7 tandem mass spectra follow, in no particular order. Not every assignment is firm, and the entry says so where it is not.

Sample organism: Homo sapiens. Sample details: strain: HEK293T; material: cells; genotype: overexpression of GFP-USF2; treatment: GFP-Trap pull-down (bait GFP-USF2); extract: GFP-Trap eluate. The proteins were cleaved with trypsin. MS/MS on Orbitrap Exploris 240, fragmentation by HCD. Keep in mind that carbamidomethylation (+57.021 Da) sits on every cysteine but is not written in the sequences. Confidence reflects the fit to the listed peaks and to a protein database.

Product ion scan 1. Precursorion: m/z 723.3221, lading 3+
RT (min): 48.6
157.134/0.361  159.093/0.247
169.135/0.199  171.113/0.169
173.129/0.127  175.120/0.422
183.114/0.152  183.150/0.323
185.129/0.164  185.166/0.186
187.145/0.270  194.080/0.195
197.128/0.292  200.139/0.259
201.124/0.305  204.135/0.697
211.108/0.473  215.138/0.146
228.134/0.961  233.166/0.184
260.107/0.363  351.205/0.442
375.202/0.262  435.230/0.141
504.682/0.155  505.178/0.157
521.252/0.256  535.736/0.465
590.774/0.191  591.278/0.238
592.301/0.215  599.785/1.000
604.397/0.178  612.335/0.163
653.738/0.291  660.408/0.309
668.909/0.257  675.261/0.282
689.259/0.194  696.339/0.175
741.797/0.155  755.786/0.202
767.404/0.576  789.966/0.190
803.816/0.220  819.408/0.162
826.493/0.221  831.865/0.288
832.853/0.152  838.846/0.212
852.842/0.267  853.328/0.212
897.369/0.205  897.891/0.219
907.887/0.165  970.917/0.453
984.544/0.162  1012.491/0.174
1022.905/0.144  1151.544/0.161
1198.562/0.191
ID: unassigned

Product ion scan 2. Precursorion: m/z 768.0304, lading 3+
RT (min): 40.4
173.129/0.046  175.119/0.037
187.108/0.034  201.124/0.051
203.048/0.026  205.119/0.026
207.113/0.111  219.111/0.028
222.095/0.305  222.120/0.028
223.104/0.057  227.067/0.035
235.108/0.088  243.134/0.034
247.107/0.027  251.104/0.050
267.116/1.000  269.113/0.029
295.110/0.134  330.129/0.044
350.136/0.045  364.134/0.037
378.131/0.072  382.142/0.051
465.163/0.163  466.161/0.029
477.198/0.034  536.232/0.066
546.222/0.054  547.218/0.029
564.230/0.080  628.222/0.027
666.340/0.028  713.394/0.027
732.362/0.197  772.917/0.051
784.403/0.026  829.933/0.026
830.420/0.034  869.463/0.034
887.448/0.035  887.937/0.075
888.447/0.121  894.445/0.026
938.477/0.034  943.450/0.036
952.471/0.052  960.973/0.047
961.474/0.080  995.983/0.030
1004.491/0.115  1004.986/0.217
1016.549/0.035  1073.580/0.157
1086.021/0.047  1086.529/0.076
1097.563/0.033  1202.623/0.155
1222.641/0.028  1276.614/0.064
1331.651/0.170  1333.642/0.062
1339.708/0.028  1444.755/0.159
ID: MYSFDDVLEEGKRPPTMTVS, 99%
Theoretical neutral mass: 2301.0657 Da
Precursor mass error: +1.6 ppm
Explained intensity: 73%
Bonds covered: 13 of 19
Protein match: LIM domain only protein 7 (LMO7, Q8WWI1)
Annotation:
173.129/0.046[int. TV-CO]  175.119/0.037[?]
187.108/0.034[y2-H2O]  201.124/0.051[int. TV]
203.048/0.026[?]  205.119/0.026[y2]
207.113/0.111[int. SF-CO]  219.111/0.028[?]
222.095/0.305[?]  222.120/0.028[?]
223.104/0.057[?]  227.067/0.035[?]
235.108/0.088[int. SF]  243.134/0.034[int. LE]
247.107/0.027[?]  251.104/0.050[int. YS]
267.116/1.000[a2]  269.113/0.029[?]
295.110/0.134[b2]  330.129/0.044[int. DDV]
350.136/0.045[int. SFD]  364.134/0.037[b3-H2O]
378.131/0.072[int. FDD]  382.142/0.051[b3]
465.163/0.163[int. SFDD]  466.161/0.029[?]
477.198/0.034[int. FDDV]  536.232/0.066[?]
546.222/0.054[?]  547.218/0.029[?]
564.230/0.080[?]  628.222/0.027[?]
666.340/0.028[y12++]  713.394/0.027[?]
732.362/0.197[y7]  772.917/0.051[?]
784.403/0.026[?]  829.933/0.026[y15++]
830.420/0.034[?]  869.463/0.034[?]
887.448/0.035[y16++]  887.937/0.075[?]
888.447/0.121[y8]  894.445/0.026[?]
938.477/0.034[?]  943.450/0.036[?]
952.471/0.052[y17-NH3++]  960.973/0.047[y17++]
961.474/0.080[y17++ isotope]  995.983/0.030[y18-NH3++]
1004.491/0.115[y18++]  1004.986/0.217[y18++ isotope]
1016.549/0.035[y9]  1073.580/0.157[y10]
1086.021/0.047[y19++]  1086.529/0.076[y19++ isotope]
1097.563/0.033[?]  1202.623/0.155[y11]
1222.641/0.028[?]  1276.614/0.064[?]
1331.651/0.170[y12]  1333.642/0.062[?]
1339.708/0.028[?]  1444.755/0.159[y13]

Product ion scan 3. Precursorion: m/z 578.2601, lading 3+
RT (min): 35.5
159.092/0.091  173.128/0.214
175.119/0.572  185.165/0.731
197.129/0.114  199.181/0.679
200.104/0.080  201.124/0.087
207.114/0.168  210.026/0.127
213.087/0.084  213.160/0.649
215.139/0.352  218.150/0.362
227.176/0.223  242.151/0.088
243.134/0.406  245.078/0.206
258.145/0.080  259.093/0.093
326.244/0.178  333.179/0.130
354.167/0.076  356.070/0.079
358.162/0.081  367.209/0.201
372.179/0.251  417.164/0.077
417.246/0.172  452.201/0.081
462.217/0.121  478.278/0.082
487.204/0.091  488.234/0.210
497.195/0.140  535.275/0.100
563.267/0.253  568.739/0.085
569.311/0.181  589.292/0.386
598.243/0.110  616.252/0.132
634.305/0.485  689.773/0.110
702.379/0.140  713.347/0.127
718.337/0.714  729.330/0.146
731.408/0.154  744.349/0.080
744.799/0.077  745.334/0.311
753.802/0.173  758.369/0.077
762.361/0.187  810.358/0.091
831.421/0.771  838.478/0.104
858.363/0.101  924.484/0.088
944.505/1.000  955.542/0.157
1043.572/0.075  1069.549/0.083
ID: LLQFYAETCPAPER with a calcium ion in place of two protons (+37.947 Da) (unlocalised), 90%
Protein match: Unconventional myosin-Ic (MYO1C, O00159)
Annotation:
159.092/0.091[?]  173.128/0.214[?]
175.119/0.572[y1]  185.165/0.731[?]
197.129/0.114[?]  199.181/0.679[a2]
200.104/0.080[?]  201.124/0.087[?]
207.114/0.168[?]  210.026/0.127[?]
213.087/0.084[?]  213.160/0.649[?]
215.139/0.352[?]  218.150/0.362[?]
227.176/0.223[b2]  242.151/0.088[?]
243.134/0.406[?]  245.078/0.206[?]
258.145/0.080[?]  259.093/0.093[?]
326.244/0.178[?]  333.179/0.130[?]
354.167/0.076[?]  356.070/0.079[?]
358.162/0.081[?]  367.209/0.201[?]
372.179/0.251[?]  417.164/0.077[?]
417.246/0.172[?]  452.201/0.081[?]
462.217/0.121[?]  478.278/0.082[?]
487.204/0.091[?]  488.234/0.210[?]
497.195/0.140[?]  535.275/0.100[?]
563.267/0.253[?]  568.739/0.085[?]
569.311/0.181[y5]  589.292/0.386[?]
598.243/0.110[?]  616.252/0.132[y10++]
634.305/0.485[?]  689.773/0.110[y11++]
702.379/0.140[?]  713.347/0.127[?]
718.337/0.714[?]  729.330/0.146[y6]
731.408/0.154[?]  744.349/0.080[?]
744.799/0.077[y12-H2O++]  745.334/0.311[?]
753.802/0.173[y12++]  758.369/0.077[?]
762.361/0.187[?]  810.358/0.091[y13++]
831.421/0.771[?]  838.478/0.104[?]
858.363/0.101[?]  924.484/0.088[?]
944.505/1.000[?]  955.542/0.157[?]
1043.572/0.075[?]  1069.549/0.083[?]

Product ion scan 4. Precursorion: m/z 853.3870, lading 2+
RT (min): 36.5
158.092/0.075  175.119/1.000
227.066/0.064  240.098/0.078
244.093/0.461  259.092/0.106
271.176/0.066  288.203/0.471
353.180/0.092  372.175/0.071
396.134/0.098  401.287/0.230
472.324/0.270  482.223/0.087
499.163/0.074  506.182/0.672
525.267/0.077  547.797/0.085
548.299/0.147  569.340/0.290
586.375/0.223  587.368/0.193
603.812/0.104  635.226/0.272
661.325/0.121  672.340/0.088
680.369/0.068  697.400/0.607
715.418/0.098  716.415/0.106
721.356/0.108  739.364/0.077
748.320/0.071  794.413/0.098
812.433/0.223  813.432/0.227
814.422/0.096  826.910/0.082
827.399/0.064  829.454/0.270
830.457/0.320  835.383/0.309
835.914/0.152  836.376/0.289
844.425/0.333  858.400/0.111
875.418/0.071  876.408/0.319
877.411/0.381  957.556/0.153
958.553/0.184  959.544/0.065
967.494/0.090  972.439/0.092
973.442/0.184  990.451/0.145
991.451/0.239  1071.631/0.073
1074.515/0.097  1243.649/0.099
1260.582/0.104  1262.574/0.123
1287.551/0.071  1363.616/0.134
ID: DQVTGMTETAFGSAYK, 90%
Theoretical neutral mass: 1704.7665 Da
Precursor mass error: -4.1 ppm
Explained intensity: 12%
Bonds covered: 7 of 15
Protein match: Myosin-10 (MYH10, P35580)
Annotation:
158.092/0.075[?]  175.119/1.000[?]
227.066/0.064[b2-NH3]  240.098/0.078[?]
244.093/0.461[b2]  259.092/0.106[?]
271.176/0.066[?]  288.203/0.471[?]
353.180/0.092[?]  372.175/0.071[?]
396.134/0.098[?]  401.287/0.230[?]
472.324/0.270[?]  482.223/0.087[?]
499.163/0.074[?]  506.182/0.672[?]
525.267/0.077[y5]  547.797/0.085[?]
548.299/0.147[?]  569.340/0.290[?]
586.375/0.223[?]  587.368/0.193[?]
603.812/0.104[?]  635.226/0.272[?]
661.325/0.121[?]  672.340/0.088[y6]
680.369/0.068[?]  697.400/0.607[?]
715.418/0.098[?]  716.415/0.106[?]
721.356/0.108[?]  739.364/0.077[?]
748.320/0.071[?]  794.413/0.098[?]
812.433/0.223[?]  813.432/0.227[?]
814.422/0.096[?]  826.910/0.082[?]
827.399/0.064[y8-NH3]  829.454/0.270[?]
830.457/0.320[?]  835.383/0.309[?]
835.914/0.152[?]  836.376/0.289[?]
844.425/0.333[y8]  858.400/0.111[?]
875.418/0.071[?]  876.408/0.319[?]
877.411/0.381[?]  957.556/0.153[?]
958.553/0.184[?]  959.544/0.065[?]
967.494/0.090[?]  972.439/0.092[?]
973.442/0.184[?]  990.451/0.145[?]
991.451/0.239[?]  1071.631/0.073[?]
1074.515/0.097[y10]  1243.649/0.099[?]
1260.582/0.104[?]  1262.574/0.123[y12]
1287.551/0.071[?]  1363.616/0.134[y13]

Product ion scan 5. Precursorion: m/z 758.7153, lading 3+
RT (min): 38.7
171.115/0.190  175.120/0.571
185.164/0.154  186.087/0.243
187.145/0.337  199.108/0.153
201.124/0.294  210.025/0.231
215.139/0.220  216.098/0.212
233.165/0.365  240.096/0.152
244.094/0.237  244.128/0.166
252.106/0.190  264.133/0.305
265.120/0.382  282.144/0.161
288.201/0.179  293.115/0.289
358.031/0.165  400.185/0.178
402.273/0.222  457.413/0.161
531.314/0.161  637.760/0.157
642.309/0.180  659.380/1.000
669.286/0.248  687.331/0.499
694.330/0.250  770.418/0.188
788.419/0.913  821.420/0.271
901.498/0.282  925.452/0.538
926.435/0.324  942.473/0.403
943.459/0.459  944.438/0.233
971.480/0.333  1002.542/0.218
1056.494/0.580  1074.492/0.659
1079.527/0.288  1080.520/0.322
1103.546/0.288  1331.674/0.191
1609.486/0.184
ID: EYVLAHTEMPTTLEGAEAAIK, 90%
Theoretical neutral mass: 2273.1249 Da
Precursor mass error: -0.4 ppm
Explained intensity: 50%
Bonds covered: 9 of 20
Protein match: Spectrin beta chain, non-erythrocytic 1 (SPTBN1, Q01082)
Annotation:
171.115/0.190[int. PT-CO]  175.120/0.571[?]
185.164/0.154[?]  186.087/0.243[?]
187.145/0.337[int. TL-CO]  199.108/0.153[int. PT]
201.124/0.294[?]  210.025/0.231[?]
215.139/0.220[int. TL]  216.098/0.212[?]
233.165/0.365[?]  240.096/0.152[?]
244.094/0.237[?]  244.128/0.166[?]
252.106/0.190[?]  264.133/0.305[?]
265.120/0.382[a2]  282.144/0.161[?]
288.201/0.179[?]  293.115/0.289[b2]
358.031/0.165[?]  400.185/0.178[?]
402.273/0.222[y4]  457.413/0.161[?]
531.314/0.161[y5]  637.760/0.157[?]
642.309/0.180[?]  659.380/1.000[y7]
669.286/0.248[?]  687.331/0.499[b12++]
694.330/0.250[?]  770.418/0.188[y8-H2O]
788.419/0.913[y8]  821.420/0.271[?]
901.498/0.282[y9]  925.452/0.538[b8-H2O]
926.435/0.324[?]  942.473/0.403[?]
943.459/0.459[b8]  944.438/0.233[?]
971.480/0.333[?]  1002.542/0.218[y10]
1056.494/0.580[b9-H2O]  1074.492/0.659[b9]
1079.527/0.288[?]  1080.520/0.322[?]
1103.546/0.288[?]  1331.674/0.191[y13]
1609.486/0.184[?]

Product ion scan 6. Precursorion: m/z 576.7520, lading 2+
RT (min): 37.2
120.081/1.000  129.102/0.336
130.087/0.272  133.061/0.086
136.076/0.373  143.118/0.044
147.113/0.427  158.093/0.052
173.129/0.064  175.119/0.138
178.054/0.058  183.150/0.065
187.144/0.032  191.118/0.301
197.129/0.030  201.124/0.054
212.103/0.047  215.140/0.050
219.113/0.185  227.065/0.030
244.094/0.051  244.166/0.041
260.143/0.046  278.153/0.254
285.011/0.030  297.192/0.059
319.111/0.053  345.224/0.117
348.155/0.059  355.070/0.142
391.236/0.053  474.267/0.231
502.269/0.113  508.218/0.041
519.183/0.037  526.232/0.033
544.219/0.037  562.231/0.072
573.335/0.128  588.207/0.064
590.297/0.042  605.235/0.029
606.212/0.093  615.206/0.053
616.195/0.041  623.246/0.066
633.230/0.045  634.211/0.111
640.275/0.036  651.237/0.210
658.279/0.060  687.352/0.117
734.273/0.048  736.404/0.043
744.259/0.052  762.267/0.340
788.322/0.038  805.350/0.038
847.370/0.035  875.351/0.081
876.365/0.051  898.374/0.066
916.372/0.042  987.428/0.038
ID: FAEFDQIMK + an aluminium ion in place of three protons (+23.958 Da) (site open), 90%
Protein match: Unconventional myosin-VI (MYO6, Q9UM54)
Annotation:
120.081/1.000[immonium F]  129.102/0.336[y1-H2O]
130.087/0.272[y1-NH3]  133.061/0.086[?]
136.076/0.373[?]  143.118/0.044[?]
147.113/0.427[y1]  158.093/0.052[?]
173.129/0.064[?]  175.119/0.138[?]
178.054/0.058[?]  183.150/0.065[?]
187.144/0.032[?]  191.118/0.301[a2]
197.129/0.030[?]  201.124/0.054[?]
212.103/0.047[?]  215.140/0.050[?]
219.113/0.185[b2]  227.065/0.030[?]
244.094/0.051[?]  244.166/0.041[?]
260.143/0.046[y2-H2O]  278.153/0.254[y2]
285.011/0.030[?]  297.192/0.059[?]
319.111/0.053[?]  345.224/0.117[?]
348.155/0.059[b3]  355.070/0.142[?]
391.236/0.053[y3]  474.267/0.231[?]
502.269/0.113[y4-NH3]  508.218/0.041[?]
519.183/0.037[?]  526.232/0.033[?]
544.219/0.037[?]  562.231/0.072[?]
573.335/0.128[?]  588.207/0.064[?]
590.297/0.042[?]  605.235/0.029[?]
606.212/0.093[a5]  615.206/0.053[?]
616.195/0.041[b5-H2O]  623.246/0.066[?]
633.230/0.045[?]  634.211/0.111[b5]
640.275/0.036[y5-H2O]  651.237/0.210[?]
658.279/0.060[y5]  687.352/0.117[?]
734.273/0.048[a6]  736.404/0.043[?]
744.259/0.052[b6-H2O]  762.267/0.340[b6]
788.322/0.038[y6-NH3]  805.350/0.038[y6]
847.370/0.035[?]  875.351/0.081[b7]
876.365/0.051[?]  898.374/0.066[?]
916.372/0.042[?]  987.428/0.038[?]

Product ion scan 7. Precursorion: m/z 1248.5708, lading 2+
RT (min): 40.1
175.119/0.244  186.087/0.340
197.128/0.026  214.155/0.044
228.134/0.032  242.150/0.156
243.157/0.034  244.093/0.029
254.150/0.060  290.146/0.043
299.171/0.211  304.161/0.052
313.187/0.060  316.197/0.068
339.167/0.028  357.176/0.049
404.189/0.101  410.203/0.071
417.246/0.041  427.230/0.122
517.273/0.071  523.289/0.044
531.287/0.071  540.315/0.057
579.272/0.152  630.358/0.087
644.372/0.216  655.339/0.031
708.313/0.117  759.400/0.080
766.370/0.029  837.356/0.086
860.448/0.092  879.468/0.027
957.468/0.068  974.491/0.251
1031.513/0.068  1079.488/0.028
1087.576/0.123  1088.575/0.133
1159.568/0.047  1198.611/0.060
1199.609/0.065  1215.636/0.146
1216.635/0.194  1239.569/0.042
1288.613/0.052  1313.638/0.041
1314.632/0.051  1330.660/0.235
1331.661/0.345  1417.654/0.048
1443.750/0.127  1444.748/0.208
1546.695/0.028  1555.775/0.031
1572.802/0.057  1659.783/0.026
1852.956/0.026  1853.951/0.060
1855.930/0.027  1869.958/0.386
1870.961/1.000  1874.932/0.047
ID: IAQLEEELEEEQGNTELINDR + an aluminium ion in place of three protons (+23.958 Da) (site open), 90%
Protein match: Myosin-9 (MYH9, P35579)
Annotation:
175.119/0.244[y1]  186.087/0.340[?]
197.128/0.026[?]  214.155/0.044[?]
228.134/0.032[?]  242.150/0.156[?]
243.157/0.034[?]  244.093/0.029[?]
254.150/0.060[?]  290.146/0.043[y2]
299.171/0.211[?]  304.161/0.052[?]
313.187/0.060[b3]  316.197/0.068[?]
339.167/0.028[?]  357.176/0.049[?]
404.189/0.101[y3]  410.203/0.071[?]
417.246/0.041[?]  427.230/0.122[?]
517.273/0.071[y4]  523.289/0.044[?]
531.287/0.071[?]  540.315/0.057[?]
579.272/0.152[b5]  630.358/0.087[y5]
644.372/0.216[?]  655.339/0.031[?]
708.313/0.117[b6]  759.400/0.080[y6]
766.370/0.029[?]  837.356/0.086[b7]
860.448/0.092[y7]  879.468/0.027[?]
957.468/0.068[y8-NH3]  974.491/0.251[y8]
1031.513/0.068[y9]  1079.488/0.028[b9]
1087.576/0.123[?]  1088.575/0.133[?]
1159.568/0.047[y10]  1198.611/0.060[?]
1199.609/0.065[?]  1215.636/0.146[?]
1216.635/0.194[?]  1239.569/0.042[precursor-H2O++]
1288.613/0.052[y11]  1313.638/0.041[?]
1314.632/0.051[?]  1330.660/0.235[?]
1331.661/0.345[?]  1417.654/0.048[y12]
1443.750/0.127[?]  1444.748/0.208[?]
1546.695/0.028[y13]  1555.775/0.031[?]
1572.802/0.057[?]  1659.783/0.026[y14]
1852.956/0.026[?]  1853.951/0.060[?]
1855.930/0.027[?]  1869.958/0.386[?]
1870.961/1.000[?]  1874.932/0.047[?]